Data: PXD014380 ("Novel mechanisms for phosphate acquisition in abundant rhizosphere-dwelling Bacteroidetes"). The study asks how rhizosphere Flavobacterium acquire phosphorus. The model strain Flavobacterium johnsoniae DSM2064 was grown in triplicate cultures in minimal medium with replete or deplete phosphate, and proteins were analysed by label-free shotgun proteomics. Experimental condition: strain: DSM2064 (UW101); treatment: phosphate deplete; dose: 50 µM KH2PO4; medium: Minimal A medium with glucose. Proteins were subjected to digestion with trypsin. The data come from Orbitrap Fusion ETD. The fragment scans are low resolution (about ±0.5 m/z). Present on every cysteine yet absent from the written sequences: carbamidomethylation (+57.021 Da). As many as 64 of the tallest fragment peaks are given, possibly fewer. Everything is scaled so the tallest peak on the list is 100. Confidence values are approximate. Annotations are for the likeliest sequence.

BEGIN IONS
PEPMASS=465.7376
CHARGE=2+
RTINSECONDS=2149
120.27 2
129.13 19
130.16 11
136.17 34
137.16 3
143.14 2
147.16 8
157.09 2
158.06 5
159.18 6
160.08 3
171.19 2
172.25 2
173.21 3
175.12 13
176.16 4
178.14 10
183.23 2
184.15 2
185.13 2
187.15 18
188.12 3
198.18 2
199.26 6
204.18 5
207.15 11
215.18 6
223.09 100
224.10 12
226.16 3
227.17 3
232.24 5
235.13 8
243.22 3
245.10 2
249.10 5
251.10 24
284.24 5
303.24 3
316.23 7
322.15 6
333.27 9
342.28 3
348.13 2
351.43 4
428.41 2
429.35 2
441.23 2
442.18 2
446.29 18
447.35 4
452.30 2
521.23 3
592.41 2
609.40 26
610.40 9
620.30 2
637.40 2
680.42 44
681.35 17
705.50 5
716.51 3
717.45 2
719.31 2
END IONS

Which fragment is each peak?
175.12 -> y1+ +R, 232.24 -> y2+ +G, 333.27 -> y3+ +T, 446.29 -> y4+ +L, 609.40 -> y5+ +Y, 680.42 -> y6+ +A, 251.10 -> b2+ +SY, 322.15 -> b3+ +A, 157.09 -> y1-H2O+, 158.06 -> y1-NH3+, 316.23 -> y3-NH3+, 223.09 -> a2+, 136.17 -> immonium Y, 447.35 -> y4+ isotope, 610.40 -> y5+ isotope

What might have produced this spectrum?
SYAYLTGR (high)

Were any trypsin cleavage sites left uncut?
No missed cleavages.